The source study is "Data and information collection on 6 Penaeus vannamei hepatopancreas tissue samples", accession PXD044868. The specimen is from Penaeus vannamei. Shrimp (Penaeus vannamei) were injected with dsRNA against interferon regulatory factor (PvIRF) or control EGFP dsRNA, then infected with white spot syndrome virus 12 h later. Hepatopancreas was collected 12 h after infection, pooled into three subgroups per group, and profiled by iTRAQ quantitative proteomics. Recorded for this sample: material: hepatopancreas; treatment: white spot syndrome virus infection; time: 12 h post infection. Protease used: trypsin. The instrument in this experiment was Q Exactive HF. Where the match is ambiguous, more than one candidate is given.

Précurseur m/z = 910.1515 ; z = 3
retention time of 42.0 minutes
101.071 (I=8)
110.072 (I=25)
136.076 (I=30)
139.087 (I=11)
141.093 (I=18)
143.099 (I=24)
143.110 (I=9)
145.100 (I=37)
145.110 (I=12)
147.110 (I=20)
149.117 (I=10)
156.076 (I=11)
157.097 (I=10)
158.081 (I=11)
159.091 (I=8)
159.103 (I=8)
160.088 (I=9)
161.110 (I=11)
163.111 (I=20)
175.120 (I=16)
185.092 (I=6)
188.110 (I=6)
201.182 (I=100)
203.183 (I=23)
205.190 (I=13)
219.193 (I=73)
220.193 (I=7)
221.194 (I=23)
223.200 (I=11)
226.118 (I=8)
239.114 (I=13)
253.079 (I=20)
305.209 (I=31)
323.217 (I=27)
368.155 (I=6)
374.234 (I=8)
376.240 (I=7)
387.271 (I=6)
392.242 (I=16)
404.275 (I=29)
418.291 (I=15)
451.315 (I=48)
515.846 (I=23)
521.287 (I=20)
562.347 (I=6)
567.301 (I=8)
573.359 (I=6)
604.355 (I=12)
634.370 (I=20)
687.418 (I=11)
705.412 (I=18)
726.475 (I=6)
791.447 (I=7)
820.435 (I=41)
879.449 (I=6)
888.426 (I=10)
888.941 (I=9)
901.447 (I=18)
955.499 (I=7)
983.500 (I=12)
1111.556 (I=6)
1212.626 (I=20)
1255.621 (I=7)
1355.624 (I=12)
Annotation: {"101.071": "imm Q", "136.076": "imm Y", "392.242": "b1", "451.315": "y1", "515.846": "y3^2+", "521.287": "b2", "573.359": "y4^2+", "634.370": "b3", "687.418": "y6^2+", "705.412": "b4", "820.435": "b5", "955.499": "a6", "983.500": "b6", "1111.556": "b7", "1355.624": "b9"}
Peptide matches:
1. [+304.2054]-SELADYQEDVEDFK[+304.2054]K[+304.2054]: confident
Modifications: an iTRAQ 8-plex tag on the N-terminus, an iTRAQ 8-plex tag on K14 and an iTRAQ 8-plex tag on K15
Formula: C100[13C]21H190N27[15N]3O40
Monoisotopic mass: 2727.4371 Da
Precursor error: -1.6 ppm
Protein: Mitochondrial proton/calcium exchanger protein (C7M84_021483, A0A423S9H9)
Organism: Penaeus vannamei
Neutral mass: 2727.433 Da
Residues the ladder does not order: E8-D9, V10-E11, F13-K14